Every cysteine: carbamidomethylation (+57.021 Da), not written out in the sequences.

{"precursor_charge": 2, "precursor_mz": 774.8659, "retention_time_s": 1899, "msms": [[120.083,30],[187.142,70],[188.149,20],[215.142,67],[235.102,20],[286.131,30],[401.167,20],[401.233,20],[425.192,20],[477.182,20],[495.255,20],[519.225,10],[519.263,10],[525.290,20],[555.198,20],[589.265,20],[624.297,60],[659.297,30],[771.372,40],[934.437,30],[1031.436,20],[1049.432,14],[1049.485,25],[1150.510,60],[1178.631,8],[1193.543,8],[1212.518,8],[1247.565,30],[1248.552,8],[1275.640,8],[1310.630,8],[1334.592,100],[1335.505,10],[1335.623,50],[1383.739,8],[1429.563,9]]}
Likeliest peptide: TISPTDYFEFNSK, 99%
Molecular formula: C71H101N15O24
Share of listed intensity explained: 61%
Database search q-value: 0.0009
Observed mass: 1547.717 Da
Order taken from the database: T1-I2, T5-D6, F10-K13
Interpreted peaks: y11 1334.59 | a2 187.14 | b2 215.14 | y5 624.30 | y9 1150.51 | y6 771.37 | F immonium 120.08 | y11-NH3^2 659.30 | y7 934.44 | y10 1247.57 | int(SPTD) 401.17 | y4 495.26 | y8-H2O 1031.44

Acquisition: This sample is of Cicer arietinum origin. Protease: trypsin. Recorded on TripleTOF 6600.